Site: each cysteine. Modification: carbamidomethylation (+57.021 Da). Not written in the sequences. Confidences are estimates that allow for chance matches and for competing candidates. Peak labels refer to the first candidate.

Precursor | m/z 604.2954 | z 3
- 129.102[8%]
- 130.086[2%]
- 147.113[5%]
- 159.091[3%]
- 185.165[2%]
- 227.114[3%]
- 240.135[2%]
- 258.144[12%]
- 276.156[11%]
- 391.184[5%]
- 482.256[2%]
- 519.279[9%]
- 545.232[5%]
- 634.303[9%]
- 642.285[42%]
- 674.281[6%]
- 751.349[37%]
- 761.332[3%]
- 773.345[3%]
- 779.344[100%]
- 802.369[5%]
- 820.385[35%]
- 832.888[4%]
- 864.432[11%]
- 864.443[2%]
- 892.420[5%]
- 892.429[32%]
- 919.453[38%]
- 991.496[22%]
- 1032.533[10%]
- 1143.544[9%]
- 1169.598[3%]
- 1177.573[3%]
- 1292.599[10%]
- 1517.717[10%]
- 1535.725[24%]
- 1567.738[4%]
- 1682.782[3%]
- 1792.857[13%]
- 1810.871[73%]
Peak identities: {"y1": 147.11, "y2": 276.16, "y3": 391.18, "y4": 519.28, "y5": 634.30, "y6": 820.39, "y7": 919.45, "y8": 1032.53, "y9": 1169.60, "y13": 1567.74, "b6": 642.29, "b7": 779.34, "b8": 892.43, "b9": 991.50, "b10": 1177.57, "b11": 1292.60, "b13": 1535.73, "b14++": 832.89, "y1-H2O": 129.10, "y1-NH3": 130.09, "y2-H2O": 258.14, "y6-H2O": 802.37, "b2-NH3": 227.11, "b7-H2O": 761.33, "b13-H2O": 1517.72, "a7": 751.35, "a8": 864.43, "parent": 1810.87, "internal WDKD": 545.23, "immonium W": 159.09}
Possible identities:
- SRPEGDHLVWDKDEK, 99%
Modified residues: none
Chemical formula: C78H119N23O27
Matched intensity: 92%
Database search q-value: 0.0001
Measured neutral mass: 1809.864 Da

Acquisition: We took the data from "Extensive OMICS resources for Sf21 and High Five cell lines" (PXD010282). The study's record names Spodoptera frugiperda and Trichoplusia ni. The protein sample was treated with trypsin for digestion. Fragment peaks have been charge-reduced to 1+ wherever their charge could be determined.